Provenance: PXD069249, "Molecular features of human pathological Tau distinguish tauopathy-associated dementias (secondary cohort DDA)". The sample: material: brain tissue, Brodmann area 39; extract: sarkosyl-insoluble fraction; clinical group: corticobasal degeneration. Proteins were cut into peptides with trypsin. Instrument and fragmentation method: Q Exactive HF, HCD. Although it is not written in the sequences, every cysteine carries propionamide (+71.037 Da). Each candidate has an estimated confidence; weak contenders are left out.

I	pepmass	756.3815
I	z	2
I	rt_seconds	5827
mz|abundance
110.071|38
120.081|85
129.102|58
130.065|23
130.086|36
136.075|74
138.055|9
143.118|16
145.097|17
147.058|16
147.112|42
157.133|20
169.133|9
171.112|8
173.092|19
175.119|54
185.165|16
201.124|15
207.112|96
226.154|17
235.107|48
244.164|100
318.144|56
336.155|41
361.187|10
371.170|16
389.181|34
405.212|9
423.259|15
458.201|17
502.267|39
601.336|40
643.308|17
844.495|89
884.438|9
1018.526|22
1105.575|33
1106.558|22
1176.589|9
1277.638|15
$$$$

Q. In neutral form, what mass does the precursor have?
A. 1510.748 Da, from (m/z − 1.00728) × 2.

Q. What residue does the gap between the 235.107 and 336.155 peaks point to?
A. With a residue mass of 101.048, threonine (T) matches the gap of 101.048.

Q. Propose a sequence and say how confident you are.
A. SFTASCPVSAFVPK
Probability correct: 99%

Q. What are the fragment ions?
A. 120.08 immonium F, 129.10 y1-H2O, 130.09 y1-NH3, 145.10 internal TA-CO, 147.11 y1, 173.09 internal TA, 207.11 a2, 226.15 y2-H2O, 235.11 b2, 244.16 y2, 318.14 b3-H2O, 336.16 b3, 371.17 internal CPV, 389.18 b4-H2O, 405.21 internal VSAF, 502.27 internal PVSAF, 601.34 internal PVSAFV, 844.50 y8, 1018.53 y9, 1105.58 y10, 1176.59 y11, 1277.64 y12

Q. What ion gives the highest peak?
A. Ion: y2. m/z: 244.164. Corresponds to the last 2 residues (PK), charge 1+.

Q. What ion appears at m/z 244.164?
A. m/z 244.164 is assigned as y2, that is, the last 2 residues (PK), charge 1+.

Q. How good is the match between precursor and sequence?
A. The expected m/z is 756.3818, making the error -0.4 ppm.

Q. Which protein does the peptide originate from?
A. Oxaloacetate tautomerase FAHD1, mitochondrial (FAHD1, Q6P587), residues 121 to 134.